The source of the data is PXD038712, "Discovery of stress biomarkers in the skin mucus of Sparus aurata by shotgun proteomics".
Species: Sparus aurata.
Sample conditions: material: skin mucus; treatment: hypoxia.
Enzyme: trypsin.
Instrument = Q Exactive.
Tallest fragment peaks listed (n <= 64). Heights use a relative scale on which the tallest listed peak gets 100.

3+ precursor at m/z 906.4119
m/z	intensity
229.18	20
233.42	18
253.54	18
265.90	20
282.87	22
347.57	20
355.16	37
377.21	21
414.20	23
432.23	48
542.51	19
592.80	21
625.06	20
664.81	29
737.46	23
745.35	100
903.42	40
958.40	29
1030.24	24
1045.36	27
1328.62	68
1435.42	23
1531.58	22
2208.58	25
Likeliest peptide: TSPAASSSSAEPSTQPEQASAPSEPMGK (60%)
Measured neutral mass: 2716.214 Da
Fragment assignments: int. QPE = 355.16, int. PSTQ = 414.20, y4 = 432.23, y13^2+ = 664.81, y7 = 745.35, y9 = 903.42, b11-H2O = 958.40, y13 = 1328.62